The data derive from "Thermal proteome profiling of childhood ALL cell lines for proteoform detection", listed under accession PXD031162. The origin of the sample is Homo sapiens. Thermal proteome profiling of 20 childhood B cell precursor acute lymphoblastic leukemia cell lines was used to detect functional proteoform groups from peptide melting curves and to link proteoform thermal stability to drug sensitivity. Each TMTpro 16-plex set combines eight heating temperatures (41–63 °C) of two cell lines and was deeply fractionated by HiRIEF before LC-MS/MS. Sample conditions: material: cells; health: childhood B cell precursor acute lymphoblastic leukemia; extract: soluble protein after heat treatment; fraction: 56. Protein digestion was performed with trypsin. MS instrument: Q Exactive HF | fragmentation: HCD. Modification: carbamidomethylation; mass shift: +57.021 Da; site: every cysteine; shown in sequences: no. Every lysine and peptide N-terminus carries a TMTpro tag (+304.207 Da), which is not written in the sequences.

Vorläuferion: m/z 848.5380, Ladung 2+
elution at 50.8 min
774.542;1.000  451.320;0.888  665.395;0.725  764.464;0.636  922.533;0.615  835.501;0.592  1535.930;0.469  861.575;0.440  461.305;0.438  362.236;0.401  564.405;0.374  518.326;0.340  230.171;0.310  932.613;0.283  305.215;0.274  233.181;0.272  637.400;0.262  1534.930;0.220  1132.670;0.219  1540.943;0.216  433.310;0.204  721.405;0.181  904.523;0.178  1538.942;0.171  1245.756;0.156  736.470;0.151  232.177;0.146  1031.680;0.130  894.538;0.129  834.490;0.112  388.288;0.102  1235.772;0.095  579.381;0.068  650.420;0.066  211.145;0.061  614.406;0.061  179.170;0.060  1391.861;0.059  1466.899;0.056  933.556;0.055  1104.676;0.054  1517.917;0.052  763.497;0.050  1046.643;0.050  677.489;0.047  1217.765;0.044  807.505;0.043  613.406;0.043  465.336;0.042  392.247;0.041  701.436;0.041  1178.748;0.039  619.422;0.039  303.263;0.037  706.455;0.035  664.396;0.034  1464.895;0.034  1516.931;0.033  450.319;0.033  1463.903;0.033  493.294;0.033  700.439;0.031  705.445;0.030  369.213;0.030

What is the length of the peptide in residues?
Residue count: 11.

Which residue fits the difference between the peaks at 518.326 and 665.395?
The step is 147.069; phenylalanine (F) has residue mass 147.068 and matches it.

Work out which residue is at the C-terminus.
K, lysine.

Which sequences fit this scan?
#1 GVGFVASPLLK [firm]

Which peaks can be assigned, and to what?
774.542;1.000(y(4))  451.320;0.888(y(1))  665.395;0.725(b(4))  764.464;0.636(b(5))  922.533;0.615(b(7))  835.501;0.592(b(6))  1535.930;0.469(unknown)  861.575;0.440(y(5))  461.305;0.438(b(2))  362.236;0.401(b(1))  564.405;0.374(y(2))  518.326;0.340(b(3))  230.171;0.310(unknown)  932.613;0.283(y(6))  305.215;0.274(whole tag)  233.181;0.272(unknown)  637.400;0.262(a(4))  1534.930;0.220(unknown)  1132.670;0.219(b(9))  1540.943;0.216(unknown)  433.310;0.204(a(2))  721.405;0.181(unknown)  904.523;0.178(b(7)-H2O)  1538.942;0.171(unknown)  1245.756;0.156(b(10))  736.470;0.151(a(5))  232.177;0.146(unknown)  1031.680;0.130(y(7))  894.538;0.129(a(7))  834.490;0.112(unknown)  388.288;0.102(unknown)  1235.772;0.095(y(9))  579.381;0.068(unknown)  650.420;0.066(unknown)  211.145;0.061(internal PL)  614.406;0.061(unknown)  179.170;0.060(unknown)  1391.861;0.059(unknown)  1466.899;0.056(unknown)  933.556;0.055(unknown)  1104.676;0.054(a(9))  1517.917;0.052(unknown)  763.497;0.050(unknown)  1046.643;0.050(unknown)  677.489;0.047(y(3))  1217.765;0.044(y(9)-H2O)  807.505;0.043(a(6))  613.406;0.043(unknown)  465.336;0.042(unknown)  392.247;0.041(unknown)  701.436;0.041(unknown)  1178.748;0.039(y(8))  619.422;0.039(unknown)  303.263;0.037(unknown)  706.455;0.035(unknown)  664.396;0.034(unknown)  1464.895;0.034(unknown)  1516.931;0.033(unknown)  450.319;0.033(unknown)  1463.903;0.033(unknown)  493.294;0.033(unknown)  700.439;0.031(unknown)  705.445;0.030(unknown)  369.213;0.030(internal ASPL)

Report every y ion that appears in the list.
y1, y2, y3, y4, y5, y6, y7, y8 and y9.

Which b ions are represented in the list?
b1, b2, b3, b4, b5, b6, b7, b9 and b10.